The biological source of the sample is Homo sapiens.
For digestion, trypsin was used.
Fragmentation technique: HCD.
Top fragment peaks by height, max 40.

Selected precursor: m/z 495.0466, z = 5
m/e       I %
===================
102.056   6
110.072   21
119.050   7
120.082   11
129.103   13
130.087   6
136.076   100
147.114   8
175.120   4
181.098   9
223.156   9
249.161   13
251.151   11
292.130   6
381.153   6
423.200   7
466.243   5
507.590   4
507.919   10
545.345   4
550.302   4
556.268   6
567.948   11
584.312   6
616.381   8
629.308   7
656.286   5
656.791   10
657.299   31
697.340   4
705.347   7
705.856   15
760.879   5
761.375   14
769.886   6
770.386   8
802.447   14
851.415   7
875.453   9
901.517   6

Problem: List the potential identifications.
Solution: HIDGAYIYQNEHEVGEAIREK
Conf.: 0.99
Could also be: nothing close

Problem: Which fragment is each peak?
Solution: y1 (147.114), y4 (545.345), y5 (616.381), y7 (802.447), y8 (901.517), y10^2+ (584.312), y12^2+ (705.856), y13^2+ (769.886), y14^2+ (851.415), y14^3+ (567.948), b2 (251.151), b4 (423.200), b6 (657.299), b7 (770.386), y1-H2O (129.103), y1-NH3 (130.087), y12-NH3^2+ (697.340), y13-H2O^2+ (760.879), y13-NH3^2+ (761.375), a2 (223.156), a6 (629.308), YQ internal (292.130), NEH internal (381.153), imm(E) (102.056), imm(H) (110.072), imm(Y) (136.076)

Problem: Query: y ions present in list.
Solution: y1, y4, y5, y7, y8, y10, y12, y13 and y14.

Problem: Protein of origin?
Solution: Aldo-keto reductase family 1 member D1 (AKR1D1, P51857), residues 51 to 71.